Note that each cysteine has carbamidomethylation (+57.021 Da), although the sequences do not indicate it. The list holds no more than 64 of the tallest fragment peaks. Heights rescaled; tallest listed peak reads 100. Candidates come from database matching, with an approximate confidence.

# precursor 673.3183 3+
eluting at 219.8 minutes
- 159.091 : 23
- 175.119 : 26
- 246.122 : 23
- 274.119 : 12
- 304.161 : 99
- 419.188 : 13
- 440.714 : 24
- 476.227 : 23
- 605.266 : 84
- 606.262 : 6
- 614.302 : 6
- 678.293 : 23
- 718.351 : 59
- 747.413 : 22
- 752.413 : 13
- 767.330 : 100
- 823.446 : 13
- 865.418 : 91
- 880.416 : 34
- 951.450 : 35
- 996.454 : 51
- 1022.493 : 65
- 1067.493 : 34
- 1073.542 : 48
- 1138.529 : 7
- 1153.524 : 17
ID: HGLENTDLAAMFLWDER, almost certain
Calculated mass: 2016.9364 Da | Precursor error: -1.6 ppm | Matched intensity: 82% | Protein: Epoxyqueuosine reductase (queG, Q88DC7) | Position in protein: 273-289 | Observed mass: 2016.933 Da | Order not shown by the fragments: H1-D7
Ions assigned: 159.091 immonium W, 175.119 y1, 304.161 y2, 419.188 y3, 440.714 b8++, 476.227 b9++, 605.266 y4, 718.351 y5, 767.330 b7, 865.418 y6, 880.416 b8, 951.450 b9, 996.454 y7, 1022.493 b10, 1067.493 y8, 1138.529 y9, 1153.524 b11

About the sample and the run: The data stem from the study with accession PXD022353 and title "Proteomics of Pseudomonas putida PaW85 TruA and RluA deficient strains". The sample was sourced from Pseudomonas putida KT2440. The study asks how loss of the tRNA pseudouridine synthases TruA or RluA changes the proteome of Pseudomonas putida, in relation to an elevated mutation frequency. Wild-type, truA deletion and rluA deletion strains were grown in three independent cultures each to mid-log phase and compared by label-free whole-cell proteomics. The sample: strain: PaW85 (KT2440 isogenic); material: whole cells; genotype: rluA deletion; medium: M9 glucose + casamino acids; time: mid-log phase. Digestion protease: trypsin. Instrument of acquisition: LTQ Orbitrap XL.